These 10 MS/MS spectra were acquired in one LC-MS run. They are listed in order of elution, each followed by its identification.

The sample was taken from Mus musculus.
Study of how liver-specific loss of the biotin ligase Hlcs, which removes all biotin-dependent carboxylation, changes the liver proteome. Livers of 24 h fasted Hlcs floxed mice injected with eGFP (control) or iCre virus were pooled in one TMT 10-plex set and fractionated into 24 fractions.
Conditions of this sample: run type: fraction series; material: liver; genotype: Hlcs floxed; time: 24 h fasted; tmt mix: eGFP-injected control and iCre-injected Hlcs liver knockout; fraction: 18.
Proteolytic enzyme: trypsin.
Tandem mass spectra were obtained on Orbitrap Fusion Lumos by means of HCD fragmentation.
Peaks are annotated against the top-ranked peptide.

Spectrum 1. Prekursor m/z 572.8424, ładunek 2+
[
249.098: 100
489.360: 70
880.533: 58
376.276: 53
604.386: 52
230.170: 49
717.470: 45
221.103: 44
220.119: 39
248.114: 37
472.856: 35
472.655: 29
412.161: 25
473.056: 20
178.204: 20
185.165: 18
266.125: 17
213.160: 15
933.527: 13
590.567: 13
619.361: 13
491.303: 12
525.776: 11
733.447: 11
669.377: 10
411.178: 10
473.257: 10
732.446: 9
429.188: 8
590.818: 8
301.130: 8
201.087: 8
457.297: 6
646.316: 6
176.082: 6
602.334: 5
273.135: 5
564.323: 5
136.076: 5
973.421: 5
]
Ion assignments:
y1: 376.276
y2: 491.303
y3: 619.361
y4: 732.446
b2: 213.160
y3-NH3: 602.334
a2: 185.165
intact tag: 230.170
Hits:
#1 IVAELQDK(+229.16), probability 0.85
Mods: a TMT 6/10/11-plex tag on K8 | Precursor mass error: +0.0 ppm | Backbone bonds with an ion: 5 of 7 | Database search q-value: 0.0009 | Precursor neutral mass: 1143.670 Da

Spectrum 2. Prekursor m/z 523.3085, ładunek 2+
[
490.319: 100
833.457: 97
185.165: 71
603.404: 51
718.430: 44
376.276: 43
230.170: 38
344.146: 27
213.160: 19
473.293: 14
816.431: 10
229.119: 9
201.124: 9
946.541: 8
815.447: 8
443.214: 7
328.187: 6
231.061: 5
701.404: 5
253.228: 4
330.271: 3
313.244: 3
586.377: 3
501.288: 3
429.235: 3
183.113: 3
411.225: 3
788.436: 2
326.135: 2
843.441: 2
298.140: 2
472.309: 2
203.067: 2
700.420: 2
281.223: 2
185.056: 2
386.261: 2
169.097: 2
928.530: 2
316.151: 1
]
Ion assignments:
y1: 376.276
y2: 490.319
y3: 603.404
y4: 718.430
y5: 833.457
y6: 946.541
b2: 213.160
b3: 328.187
b4: 443.214
y2-H2O: 472.309
y2-NH3: 473.293
y3-NH3: 586.377
y4-H2O: 700.420
y4-NH3: 701.404
y5-H2O: 815.447
y5-NH3: 816.431
y6-H2O: 928.530
a2: 185.165
internal LD-CO: 201.124
internal DD-CO: 203.067
internal LD: 229.119
internal DD: 231.061
internal LDD: 344.146
intact tag: 230.170
Hits:
#1 VLDDLNK(+229.16), probability 0.99
Mods: a TMT 6/10/11-plex tag on K7 | Precursor mass error: +0.6 ppm | Backbone bonds with an ion: 6 of 6 | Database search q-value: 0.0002 | Species: Mus musculus | Precursor neutral mass: 1044.602 Da

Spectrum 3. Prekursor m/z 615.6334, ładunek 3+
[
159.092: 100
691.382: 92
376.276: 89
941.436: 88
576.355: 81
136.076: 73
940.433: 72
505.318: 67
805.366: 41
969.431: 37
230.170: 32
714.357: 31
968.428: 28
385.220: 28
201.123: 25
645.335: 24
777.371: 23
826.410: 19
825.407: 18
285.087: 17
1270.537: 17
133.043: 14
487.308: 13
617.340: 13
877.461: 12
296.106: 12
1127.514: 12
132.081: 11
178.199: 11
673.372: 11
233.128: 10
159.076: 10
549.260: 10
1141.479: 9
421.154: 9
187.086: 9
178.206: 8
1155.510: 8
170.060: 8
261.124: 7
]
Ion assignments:
y1: 376.276
y2: 505.318
y3: 576.355
y4: 691.382
y5: 877.461
b3: 385.220
b5: 645.335
b6: 805.366
b7: 968.428
y2-H2O: 487.308
y4-H2O: 673.372
b4-NH3²⁺: 233.128
a2: 201.123
a5: 617.340
a6: 777.371
a7: 940.433
internal PY: 261.124
internal PYC(+57.02): 421.154
imm C(cam): 133.043
imm Y: 136.076
imm W: 159.092
intact tag: 230.170
Hits:
#1 DIRPYC(+57.02)YWDAEK(+229.16), probability 0.99
Mods: carbamidomethylation on C6 and a TMT 6/10/11-plex tag on K12 | Precursor mass error: +1.0 ppm | Backbone bonds with an ion: 8 of 11 | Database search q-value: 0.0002 | Species: Mus musculus | Precursor neutral mass: 1843.878 Da

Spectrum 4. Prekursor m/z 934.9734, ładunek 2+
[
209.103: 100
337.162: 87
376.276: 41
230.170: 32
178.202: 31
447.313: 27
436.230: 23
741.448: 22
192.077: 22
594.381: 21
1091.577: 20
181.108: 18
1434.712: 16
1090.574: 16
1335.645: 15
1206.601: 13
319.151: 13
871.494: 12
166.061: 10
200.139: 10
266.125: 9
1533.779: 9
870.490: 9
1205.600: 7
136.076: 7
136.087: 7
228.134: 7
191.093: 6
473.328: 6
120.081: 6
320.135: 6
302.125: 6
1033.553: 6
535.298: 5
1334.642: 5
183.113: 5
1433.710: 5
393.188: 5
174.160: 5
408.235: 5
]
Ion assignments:
y1: 376.276
y2: 447.313
y3: 594.381
y4: 741.448
y5: 870.490
y6: 1033.553
y7: 1090.574
y8: 1205.600
y9: 1334.642
y10: 1433.710
b2: 209.103
b3: 337.162
b4: 436.230
b5: 535.298
b2-H2O: 191.093
b3-H2O: 319.151
b3-NH3: 320.135
a2: 181.108
a4: 408.235
internal QV-CO: 200.139
internal QV: 228.134
internal HQ: 266.125
imm F: 120.081
imm Y: 136.076
intact tag: 230.170
y7 isotope: 1091.577
Hits:
#1 AHQVVEDGYEFFAK(+229.16), probability 0.99
Mods: a TMT 6/10/11-plex tag on K14 | Precursor mass error: +0.8 ppm | Backbone bonds with an ion: 12 of 13 | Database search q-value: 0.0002 | Precursor neutral mass: 1867.932 Da

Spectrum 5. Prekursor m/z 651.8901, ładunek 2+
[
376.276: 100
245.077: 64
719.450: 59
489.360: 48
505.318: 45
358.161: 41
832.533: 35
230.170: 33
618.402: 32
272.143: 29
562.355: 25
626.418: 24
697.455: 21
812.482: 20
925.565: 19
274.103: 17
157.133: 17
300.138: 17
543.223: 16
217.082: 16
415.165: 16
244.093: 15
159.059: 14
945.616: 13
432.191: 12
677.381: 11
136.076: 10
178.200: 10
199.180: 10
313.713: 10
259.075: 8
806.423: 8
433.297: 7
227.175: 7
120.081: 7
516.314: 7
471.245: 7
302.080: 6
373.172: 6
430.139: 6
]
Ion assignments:
y1: 376.276
y2: 505.318
y3: 618.402
y4: 719.450
y5: 832.533
y6: 945.616
b2: 245.077
b3: 358.161
b4: 471.245
a2: 217.082
internal IL-CO: 199.180
internal IL: 227.175
intact tag: 230.170
Hits:
#1 DEILLTLEK(+229.16), probability 0.99
Mods: a TMT 6/10/11-plex tag on K9 | Precursor mass error: +0.9 ppm | Backbone bonds with an ion: 7 of 8 | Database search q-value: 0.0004 | Species: Mus musculus | Precursor neutral mass: 1301.766 Da

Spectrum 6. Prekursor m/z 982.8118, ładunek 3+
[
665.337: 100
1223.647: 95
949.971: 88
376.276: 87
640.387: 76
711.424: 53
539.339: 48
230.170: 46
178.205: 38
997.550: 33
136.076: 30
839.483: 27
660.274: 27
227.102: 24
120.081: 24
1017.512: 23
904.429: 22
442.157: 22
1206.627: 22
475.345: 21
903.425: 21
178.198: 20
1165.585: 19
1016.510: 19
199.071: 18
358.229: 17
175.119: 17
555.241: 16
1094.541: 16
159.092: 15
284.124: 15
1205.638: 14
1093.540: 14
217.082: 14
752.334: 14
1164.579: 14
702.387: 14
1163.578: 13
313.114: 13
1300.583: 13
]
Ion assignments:
y1: 376.276
y2: 539.339
y3: 640.387
y4: 711.424
y5: 839.483
y7: 997.550
y9: 1223.647
y9-H2O: 1205.638
y9-NH3: 1206.627
b3-H2O: 313.114
b4-H2O: 442.157
b5-H2O: 555.241
internal SE-H2O: 199.071
internal SE: 217.082
internal PE: 227.102
internal PEG: 284.124
imm Y: 136.076
imm W: 159.092
intact tag: 230.170
Hits:
#1 ENSEILSGSWSEQLYPEGTQATYK(+229.16), probability 0.90
Mods: a TMT 6/10/11-plex tag on K24 | Precursor mass error: +0.1 ppm | Backbone bonds with an ion: 7 of 23 | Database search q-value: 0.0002 | Species: Mus musculus | Precursor neutral mass: 2945.414 Da

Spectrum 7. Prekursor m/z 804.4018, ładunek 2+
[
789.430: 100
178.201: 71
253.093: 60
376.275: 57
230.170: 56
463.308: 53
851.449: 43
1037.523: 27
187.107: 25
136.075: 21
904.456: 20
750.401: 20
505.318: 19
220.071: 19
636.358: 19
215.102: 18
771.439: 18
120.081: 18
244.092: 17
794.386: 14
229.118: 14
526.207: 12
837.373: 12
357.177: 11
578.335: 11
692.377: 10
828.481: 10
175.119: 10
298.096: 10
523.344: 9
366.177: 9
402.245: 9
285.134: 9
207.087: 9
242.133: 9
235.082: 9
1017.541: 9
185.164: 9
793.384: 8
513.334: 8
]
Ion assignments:
y1: 376.275
y2: 505.318
y3: 636.358
y4: 750.401
y5: 851.449
y6: 1037.523
b2: 215.102
a2: 187.107
internal LDQ: 357.177
intact tag: 230.170
Hits:
#1 DVLDQWTNMEK(+229.16), probability 0.99
Mods: a TMT 6/10/11-plex tag on K11 | Precursor mass error: +1.6 ppm | Backbone bonds with an ion: 7 of 10 | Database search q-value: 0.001 | Species: Mus musculus | Precursor neutral mass: 1606.789 Da

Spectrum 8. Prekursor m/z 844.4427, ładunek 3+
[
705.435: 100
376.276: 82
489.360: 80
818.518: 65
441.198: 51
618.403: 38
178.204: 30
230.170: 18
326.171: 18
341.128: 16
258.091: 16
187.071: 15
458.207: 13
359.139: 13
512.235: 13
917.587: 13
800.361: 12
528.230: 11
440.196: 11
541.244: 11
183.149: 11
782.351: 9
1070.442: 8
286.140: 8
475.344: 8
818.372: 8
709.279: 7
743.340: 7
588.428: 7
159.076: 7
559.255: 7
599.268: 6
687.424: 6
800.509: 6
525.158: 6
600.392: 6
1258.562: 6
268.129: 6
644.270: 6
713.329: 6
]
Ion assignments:
y1: 376.276
y2: 489.360
y3: 618.403
y4: 705.435
y5: 818.518
y6: 917.587
b2: 187.071
b3: 286.140
b6: 644.270
b7: 743.340
y3-H2O: 600.392
y4-H2O: 687.424
y5-H2O: 800.509
b3-H2O: 268.129
a2: 159.076
internal PC(+57.02): 258.091
internal EVP: 326.171
internal PC(+57.02)T-H2O: 341.128
internal PC(+57.02)T: 359.139
internal PLDD: 441.198
internal VPC(+57.02)T: 458.207
internal PLDDA: 512.235
internal PC(+57.02)TVT: 559.255
intact tag: 230.170
Hits:
#1 GEVPC(+57.02)TVTTASPLDDAVLSELK(+229.16), probability 0.90
Mods: carbamidomethylation on C5 and a TMT 6/10/11-plex tag on K22 | Precursor mass error: +0.9 ppm | Backbone bonds with an ion: 10 of 21 | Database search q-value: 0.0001 | Species: Mus musculus | Precursor neutral mass: 2530.306 Da

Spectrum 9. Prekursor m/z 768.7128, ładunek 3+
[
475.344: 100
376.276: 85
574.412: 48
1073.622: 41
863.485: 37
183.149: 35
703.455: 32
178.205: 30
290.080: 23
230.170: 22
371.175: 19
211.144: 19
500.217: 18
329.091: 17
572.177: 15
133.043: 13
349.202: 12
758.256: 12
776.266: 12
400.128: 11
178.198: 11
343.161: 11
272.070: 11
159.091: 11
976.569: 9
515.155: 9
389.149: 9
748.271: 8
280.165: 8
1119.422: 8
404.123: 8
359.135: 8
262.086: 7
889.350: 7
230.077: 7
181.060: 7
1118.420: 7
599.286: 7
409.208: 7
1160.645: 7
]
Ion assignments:
y1: 376.276
y2: 475.344
y3: 574.412
y4: 703.455
y5: 863.485
y6: 976.569
y7: 1073.622
b2: 290.080
b7: 776.266
b8: 889.350
b10: 1118.420
b2-H2O: 272.070
b3-H2O: 329.091
b4-H2O: 400.128
b5-H2O: 515.155
b6-H2O: 572.177
b7-H2O: 758.256
a2: 262.086
a7: 748.271
internal IP-CO: 183.149
internal IP: 211.144
internal ND: 230.077
internal IND: 343.161
internal DGW: 359.135
internal PLC(+57.02): 371.175
internal C(+57.02)EV: 389.149
internal C(+57.02)GAD: 404.123
internal PLC(+57.02)E: 500.217
internal PLC(+57.02)EV: 599.286
imm C(cam): 133.043
imm W: 159.091
intact tag: 230.170
b10 isotope: 1119.422
Hits:
#1 EC(+57.02)GADGWINDIPLC(+57.02)EVVK(+229.16), probability 0.99
Mods: carbamidomethylation on C2, carbamidomethylation on C14 and a TMT 6/10/11-plex tag on K18 | Precursor mass error: +1.6 ppm | Backbone bonds with an ion: 11 of 17 | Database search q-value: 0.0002 | Species: Mus musculus | Precursor neutral mass: 2303.117 Da

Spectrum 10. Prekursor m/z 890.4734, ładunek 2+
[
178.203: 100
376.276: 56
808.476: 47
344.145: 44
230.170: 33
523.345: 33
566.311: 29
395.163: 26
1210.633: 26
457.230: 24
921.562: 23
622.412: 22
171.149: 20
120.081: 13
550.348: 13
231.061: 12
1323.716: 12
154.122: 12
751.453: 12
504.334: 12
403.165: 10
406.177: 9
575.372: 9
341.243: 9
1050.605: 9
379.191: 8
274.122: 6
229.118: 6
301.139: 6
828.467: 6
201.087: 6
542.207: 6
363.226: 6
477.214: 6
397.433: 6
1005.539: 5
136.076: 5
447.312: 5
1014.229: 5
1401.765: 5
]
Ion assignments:
y1: 376.276
y2: 523.345
y3: 622.412
y4: 751.453
y5: 808.476
y6: 921.562
y7: 1050.605
y8: 1210.633
y9: 1323.716
b2: 231.061
b3: 344.145
b4: 457.230
internal DI: 229.118
internal IC(+57.02): 274.122
internal IC(+57.02)E: 403.165
imm F: 120.081
intact tag: 230.170
Hits:
#1 DDIIIC(+57.02)EIGEVFK(+229.16), probability 0.99
Mods: carbamidomethylation on C6 and a TMT 6/10/11-plex tag on K13 | Precursor mass error: -0.3 ppm | Backbone bonds with an ion: 11 of 12 | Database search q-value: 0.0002 | Species: Mus musculus | Precursor neutral mass: 1778.932 Da